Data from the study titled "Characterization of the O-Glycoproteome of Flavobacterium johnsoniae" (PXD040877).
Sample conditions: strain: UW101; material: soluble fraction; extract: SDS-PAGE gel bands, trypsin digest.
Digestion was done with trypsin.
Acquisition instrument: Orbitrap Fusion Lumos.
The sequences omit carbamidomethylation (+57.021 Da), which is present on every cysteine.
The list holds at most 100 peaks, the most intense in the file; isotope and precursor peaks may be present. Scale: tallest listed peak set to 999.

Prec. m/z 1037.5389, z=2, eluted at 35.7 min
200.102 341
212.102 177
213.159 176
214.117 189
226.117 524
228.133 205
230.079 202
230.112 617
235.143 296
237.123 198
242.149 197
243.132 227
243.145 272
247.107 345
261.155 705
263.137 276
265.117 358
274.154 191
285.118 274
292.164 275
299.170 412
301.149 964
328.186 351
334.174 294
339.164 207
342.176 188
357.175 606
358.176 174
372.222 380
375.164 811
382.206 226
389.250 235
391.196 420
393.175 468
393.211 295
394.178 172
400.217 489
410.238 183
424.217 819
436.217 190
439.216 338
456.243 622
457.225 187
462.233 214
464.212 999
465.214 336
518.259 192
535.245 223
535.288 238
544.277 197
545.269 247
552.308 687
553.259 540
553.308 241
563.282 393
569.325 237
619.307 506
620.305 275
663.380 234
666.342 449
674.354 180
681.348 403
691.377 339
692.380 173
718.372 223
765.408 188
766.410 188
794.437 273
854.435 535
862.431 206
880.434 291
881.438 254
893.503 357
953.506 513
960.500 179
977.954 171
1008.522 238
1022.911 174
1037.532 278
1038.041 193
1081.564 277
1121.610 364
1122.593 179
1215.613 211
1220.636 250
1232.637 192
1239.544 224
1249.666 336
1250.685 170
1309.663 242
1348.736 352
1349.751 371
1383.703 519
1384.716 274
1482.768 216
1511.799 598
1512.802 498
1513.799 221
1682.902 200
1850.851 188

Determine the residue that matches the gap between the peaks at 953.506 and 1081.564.
That is a gap of 128.058, so it matches glutamine (Q) (residue mass 128.059).

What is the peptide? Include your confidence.
KYTQAVYVQLDVLEYNK (99%)

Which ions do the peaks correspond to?
261.155: y(2), 424.217: y(3), 553.259: y(4), 666.342: y(5), 765.408: y(6), 880.434: y(7), 1220.636: y(10), 1383.703: y(11), 1482.768: y(12), 292.164: b(2), 393.211: b(3), 691.377: b(6), 854.435: b(7), 953.506: b(8), 1081.564: b(9), 1309.663: b(11), 243.145: y(2)-H2O, 535.245: y(4)-H2O, 862.431: y(7)-H2O, 274.154: b(2)-H2O, 674.354: b(6)-NH3, 663.380: a(6), 299.170: int. QAV, 301.149: int. TQA, 328.186: int. LDV, 334.174: int. AVY, 357.175: int. QLD, 375.164: int. YTQ-H2O, 391.196: int. YVQ, 393.175: int. YTQ, 400.217: int. TQAV, 456.243: int. VQLD, 457.225: int. DVLE, 462.233: int. QAVY, 464.212: int. YTQA, 358.176: int. QLD iso1, 394.178: int. YTQ iso1, 465.214: int. YTQA iso1, 692.380: b(6) iso1, 766.410: y(6) iso1, 881.438: y(7) iso1, 1384.716: y(11) iso1

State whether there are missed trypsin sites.
1 altogether: after K1.

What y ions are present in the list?
y2, y3, y4, y5, y6, y7, y10, y11 and y12.